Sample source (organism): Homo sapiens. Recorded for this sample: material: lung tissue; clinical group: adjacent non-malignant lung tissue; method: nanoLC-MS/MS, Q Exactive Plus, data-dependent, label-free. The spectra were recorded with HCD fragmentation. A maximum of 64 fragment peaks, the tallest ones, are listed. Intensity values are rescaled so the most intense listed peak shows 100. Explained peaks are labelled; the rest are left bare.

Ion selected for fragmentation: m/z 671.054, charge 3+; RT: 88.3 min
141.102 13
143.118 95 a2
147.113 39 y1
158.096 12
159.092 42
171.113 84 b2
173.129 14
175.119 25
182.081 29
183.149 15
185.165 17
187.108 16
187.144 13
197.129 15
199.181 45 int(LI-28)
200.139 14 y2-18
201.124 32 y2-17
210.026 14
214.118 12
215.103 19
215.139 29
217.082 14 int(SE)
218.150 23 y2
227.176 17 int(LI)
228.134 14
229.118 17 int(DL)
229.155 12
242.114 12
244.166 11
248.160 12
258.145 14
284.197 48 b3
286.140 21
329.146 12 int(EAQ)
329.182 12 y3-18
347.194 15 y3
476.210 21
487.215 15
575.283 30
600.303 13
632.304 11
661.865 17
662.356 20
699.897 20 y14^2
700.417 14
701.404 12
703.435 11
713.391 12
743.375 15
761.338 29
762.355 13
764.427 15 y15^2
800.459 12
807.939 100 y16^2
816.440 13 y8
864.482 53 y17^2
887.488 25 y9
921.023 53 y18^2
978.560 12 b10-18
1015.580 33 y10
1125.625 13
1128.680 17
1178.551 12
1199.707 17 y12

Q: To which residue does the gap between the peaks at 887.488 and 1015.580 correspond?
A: The gap equals 128.092 and corresponds to lysine (K), which has a residue mass of 128.095.

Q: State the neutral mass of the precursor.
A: 2010.140 Da, the result of (m/z minus 1.00728) times 3.

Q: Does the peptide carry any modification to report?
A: None to report.

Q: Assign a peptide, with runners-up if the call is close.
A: AVLISEAQAIKADLAAVEAK
Confidence: 0.99